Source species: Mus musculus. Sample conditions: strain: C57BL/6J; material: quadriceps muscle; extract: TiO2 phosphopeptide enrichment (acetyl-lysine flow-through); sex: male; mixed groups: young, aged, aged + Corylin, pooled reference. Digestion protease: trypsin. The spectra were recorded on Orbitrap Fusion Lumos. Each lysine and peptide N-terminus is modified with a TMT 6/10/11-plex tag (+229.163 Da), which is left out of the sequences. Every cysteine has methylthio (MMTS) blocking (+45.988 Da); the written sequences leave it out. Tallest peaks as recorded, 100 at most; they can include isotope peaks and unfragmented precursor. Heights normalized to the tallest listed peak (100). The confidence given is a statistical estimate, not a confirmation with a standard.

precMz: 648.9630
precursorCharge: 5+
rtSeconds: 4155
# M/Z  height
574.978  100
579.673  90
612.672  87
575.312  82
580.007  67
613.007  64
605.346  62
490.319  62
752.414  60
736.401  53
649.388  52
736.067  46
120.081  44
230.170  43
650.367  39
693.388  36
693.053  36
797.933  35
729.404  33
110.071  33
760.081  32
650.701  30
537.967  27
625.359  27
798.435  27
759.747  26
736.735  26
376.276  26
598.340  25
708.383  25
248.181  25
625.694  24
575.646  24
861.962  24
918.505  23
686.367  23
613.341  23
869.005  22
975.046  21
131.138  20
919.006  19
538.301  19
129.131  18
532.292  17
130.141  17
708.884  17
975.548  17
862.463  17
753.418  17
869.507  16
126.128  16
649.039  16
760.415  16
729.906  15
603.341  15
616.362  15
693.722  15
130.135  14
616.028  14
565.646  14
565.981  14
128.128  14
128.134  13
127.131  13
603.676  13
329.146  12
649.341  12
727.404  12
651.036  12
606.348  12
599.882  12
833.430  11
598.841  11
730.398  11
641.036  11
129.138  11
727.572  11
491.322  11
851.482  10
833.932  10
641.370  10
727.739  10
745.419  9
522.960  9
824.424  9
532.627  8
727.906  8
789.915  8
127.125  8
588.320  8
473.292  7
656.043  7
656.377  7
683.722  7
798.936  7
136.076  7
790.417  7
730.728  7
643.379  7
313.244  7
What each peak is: 376.276 is y1, 490.319 is y2, 605.346 is y3, 752.414 is y4, 851.482 is y5, 686.367 is b4, 643.379 is b7(2+), 729.404 is b9(2+), 797.933 is b10(2+), 532.292 is b10(3+), 861.962 is b11(2+), 574.978 is b11(3+), 918.505 is b12(2+), 612.672 is b12(3+), 975.046 is b13(2+), 693.053 is b14(3+), 736.067 is b15(3+), 759.747 is b16(3+), 473.292 is y2-NH3, 588.320 is y3-NH3, 329.146 is QEA internal, 110.071 is imm. H, 120.081 is imm. F, 230.170 is intact tag, 126.128 is reporter ion, 127.125 is reporter ion, 127.131 is reporter ion, 128.128 is reporter ion, 128.134 is reporter ion, 129.131 is reporter ion, 129.138 is reporter ion, 130.135 is reporter ion, 130.141 is reporter ion, 131.138 is reporter ion, 491.322 is y2 iso1, 532.627 is b10(3+) iso1, 575.312 is b11(3+) iso1, 575.646 is b11(3+) iso2, 606.348 is y3 iso1, 613.007 is b12(3+) iso1, 613.341 is b12(3+) iso2, 693.388 is b14(3+) iso1, 693.722 is b14(3+) iso2, 729.906 is b9(2+) iso1, 736.401 is b15(3+) iso1, 736.735 is b15(3+) iso2, 753.418 is y4 iso1, 760.081 is b16(3+) iso1, 760.415 is b16(3+) iso2, 798.435 is b10(2+) iso1, 798.936 is b10(2+) iso2, 862.463 is b11(2+) iso1, 919.006 is b12(2+) iso1, 975.548 is b13(2+) iso1
Proposed sequence: NNIDKLEGDHQLIQEALVFDNK (high)
Mods: only the fixed ones; Error: +0.8 ppm; Share of listed intensity explained: 64%; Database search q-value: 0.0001; Protein: Alpha-actinin-2 (Actn2, Q9JI91); Protein positions: 690-711; Neutral mass: 3239.779 Da